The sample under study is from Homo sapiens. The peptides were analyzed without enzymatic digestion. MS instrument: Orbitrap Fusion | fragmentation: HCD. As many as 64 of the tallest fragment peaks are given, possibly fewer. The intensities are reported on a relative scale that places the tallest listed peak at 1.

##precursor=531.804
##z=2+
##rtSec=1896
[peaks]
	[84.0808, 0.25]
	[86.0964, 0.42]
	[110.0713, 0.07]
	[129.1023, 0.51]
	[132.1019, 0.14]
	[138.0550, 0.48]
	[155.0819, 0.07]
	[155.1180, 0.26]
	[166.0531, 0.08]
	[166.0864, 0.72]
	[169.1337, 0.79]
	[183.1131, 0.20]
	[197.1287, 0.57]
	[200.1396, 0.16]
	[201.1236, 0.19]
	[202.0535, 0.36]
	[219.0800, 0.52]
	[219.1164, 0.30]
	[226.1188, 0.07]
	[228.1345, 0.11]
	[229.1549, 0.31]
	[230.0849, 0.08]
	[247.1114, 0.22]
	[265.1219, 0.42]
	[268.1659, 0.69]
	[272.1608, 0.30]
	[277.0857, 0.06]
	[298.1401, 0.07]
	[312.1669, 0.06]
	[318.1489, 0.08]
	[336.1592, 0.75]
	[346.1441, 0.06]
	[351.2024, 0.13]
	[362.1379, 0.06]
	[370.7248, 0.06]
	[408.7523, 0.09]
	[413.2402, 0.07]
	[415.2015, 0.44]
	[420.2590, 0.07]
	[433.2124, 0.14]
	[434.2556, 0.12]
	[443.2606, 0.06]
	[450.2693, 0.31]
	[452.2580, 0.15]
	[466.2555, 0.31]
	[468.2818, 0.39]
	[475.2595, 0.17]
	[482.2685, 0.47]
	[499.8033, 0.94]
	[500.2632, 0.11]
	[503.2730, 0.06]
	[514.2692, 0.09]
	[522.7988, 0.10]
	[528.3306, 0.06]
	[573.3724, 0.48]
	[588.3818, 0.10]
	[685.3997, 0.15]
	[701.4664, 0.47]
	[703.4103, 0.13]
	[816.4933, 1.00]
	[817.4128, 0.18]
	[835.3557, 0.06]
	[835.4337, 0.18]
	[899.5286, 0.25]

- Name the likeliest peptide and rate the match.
  * VM[Oxidation]DKTRALI	0.99

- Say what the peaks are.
    84.0808 Imm-K-NH3
  86.0964 Imm-L/I
  132.1019 y1+
  183.1131 b2-CH4SO+
  219.1164 a2+
  247.1114 b2+
  298.1401 b3-CH4SO+
  362.1379 b3+
  408.7523 y7++
  450.2693 y8-CH4SO++
  466.2555 b8++
  482.2685 y8++
  499.8033 prec-CH4SO++
  522.7988 prec-H2O++
  573.3724 y5+
  701.4664 y6+
  816.4933 y7+
  899.5286 y8-CH4SO+

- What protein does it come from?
  Caspase recruitment domain-containing protein 16 (CARD16, Q5EG05), residues 50 to 58; the same sequence is also encoded elsewhere (other genes: 1).

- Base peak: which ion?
  The peak at m/z 816.4933 is the ion y7+, which here means the last 7 residues (DKTRALI), charge 1+.

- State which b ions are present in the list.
  b2, b3 and b8.

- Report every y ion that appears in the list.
  y1, y5, y6, y7 and y8.